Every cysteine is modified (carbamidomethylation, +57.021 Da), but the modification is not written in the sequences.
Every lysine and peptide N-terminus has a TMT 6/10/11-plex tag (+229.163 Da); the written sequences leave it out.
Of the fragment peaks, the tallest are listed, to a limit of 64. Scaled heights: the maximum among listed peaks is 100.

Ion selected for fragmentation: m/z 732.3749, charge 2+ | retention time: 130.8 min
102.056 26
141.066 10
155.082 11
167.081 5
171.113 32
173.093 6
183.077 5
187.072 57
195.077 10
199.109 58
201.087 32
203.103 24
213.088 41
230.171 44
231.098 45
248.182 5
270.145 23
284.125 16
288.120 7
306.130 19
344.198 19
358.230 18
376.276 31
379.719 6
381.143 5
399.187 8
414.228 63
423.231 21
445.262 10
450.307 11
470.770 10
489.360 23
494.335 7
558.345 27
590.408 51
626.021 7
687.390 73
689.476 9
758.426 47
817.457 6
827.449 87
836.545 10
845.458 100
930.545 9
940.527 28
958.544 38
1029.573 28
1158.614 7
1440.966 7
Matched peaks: 306.130 = y3, 358.230 = b1, 445.262 = b2, 558.345 = b3, 687.390 = b4, 758.426 = b5, 845.458 = b6, 958.544 = b7, 1029.573 = b8, 1158.614 = b9, 187.072 = y2-H2O, 288.120 = y3-H2O, 827.449 = b6-H2O, 940.527 = b7-H2O, 930.545 = a7, 173.093 = EA-CO internal, 183.077 = EA-H2O internal, 201.087 = EA internal, 203.103 = ET-CO internal, 213.088 = ET-H2O internal, 231.098 = ET internal, 102.056 = imm. E, 230.171 = cleaved tag
Best candidate: QSLEASLAETEG (confident, 99%)
Modified residues: only the fixed ones
Matched intensity: 63%
Termini: one end was not made by the enzyme
Order taken from the database: T10-G12

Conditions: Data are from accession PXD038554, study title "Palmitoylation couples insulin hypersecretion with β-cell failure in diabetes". Sample source (organism): Mus musculus. The study asks how the depalmitoylation enzyme APT1 (Lypla1) shapes insulin secretion and β-cell failure in diabetes. Palmitoylated proteins were enriched by acyl-resin assisted capture from pancreatic islets of APT1 global knockout mice and profiled by TMT-labelled proteomics to find APT1 substrates, leading to Scamp1. Conditions of this sample: material: pancreatic islets; extract: acyl-RAC palmitoylated protein enrichment. Cleavage enzyme: trypsin. Mass spectrometer: Q Exactive HF.